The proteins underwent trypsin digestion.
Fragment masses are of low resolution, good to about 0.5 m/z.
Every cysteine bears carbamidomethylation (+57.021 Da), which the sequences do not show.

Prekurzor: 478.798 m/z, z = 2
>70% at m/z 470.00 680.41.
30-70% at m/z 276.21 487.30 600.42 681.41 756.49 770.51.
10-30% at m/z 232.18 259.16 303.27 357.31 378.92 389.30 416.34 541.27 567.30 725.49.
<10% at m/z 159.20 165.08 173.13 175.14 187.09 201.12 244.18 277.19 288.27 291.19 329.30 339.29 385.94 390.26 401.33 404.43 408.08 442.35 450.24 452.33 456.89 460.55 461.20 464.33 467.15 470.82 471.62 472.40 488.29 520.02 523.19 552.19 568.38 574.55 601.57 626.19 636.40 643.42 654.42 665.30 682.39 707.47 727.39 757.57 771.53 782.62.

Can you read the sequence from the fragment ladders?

Charge 2+ and m/z 478.798 put the neutral mass of the precursor at 955.581 Da.

y ions read from the C-terminal end; the starting point is water plus a proton (19.018):
y1 175.14: +156.12 = R
y2 232.18: +57.04 = G
y3 303.27: +71.09 = A
y4 416.34: +113.07 = L/I
y5 487.30: +70.96 = A
y6 600.42: +113.12 = L/I
y8 770.51: +170.09 = a gap that fits A + V, or G + L/I (order open)
Whole peptide (MH+) minus the last y ion: 186.08 = a gap that fits W, or A + D, or E + G, or S + V (order open)

b ladder, read from the N-terminal end, beginning with a proton (1.007):
b? 187.09: +186.08 = a gap that fits W, or A + D, or E + G, or S + V (order open)
b? 244.18: +57.09 = G
b? 541.27: +297.09 = a gap that fits C(+57.02) + H (order open)
b? 654.42: +113.15 = L/I
b? 725.49: +71.07 = A
b? 782.62: +57.13 = G
How far from the last b ion to MH+ minus water? 155.96 = R

Between the cleavages of b 244.18 and y 600.42, by the precursor mass: 113.00 = L/I

These steps get as far as <gap 186.08>GLLALAGR, leaving the gaps open. Any L could be I.

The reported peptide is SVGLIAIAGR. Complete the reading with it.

186.08 = SV (calculated 186.100)
The whole peptide comes to 955.581 Da, against 955.581 measured.

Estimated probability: 99%
Assigned peaks: y1+ = 175.14 | y2+ = 232.18 | y3+ = 303.27 | y4+ = 416.34 | y5+ = 487.30 | y6+ = 600.42 | y8+ = 770.51 | b2+ = 187.09 | b3+ = 244.18 | b6+ = 541.27 | b7+ = 654.42 | b8+ = 725.49 | b9+ = 782.62 | b4-H2O+ = 339.29 | b5-H2O+ = 452.33 | b7-H2O+ = 636.40 | b8-H2O+ = 707.47 | a2+ = 159.20 | a4+ = 329.30 | a5+ = 442.35 | b4+ or y7++ = 357.31 | p-H2O++ = 470.00 | y5+ 13C = 488.29 | y6+ 13C = 601.57 | y8+ 13C = 771.53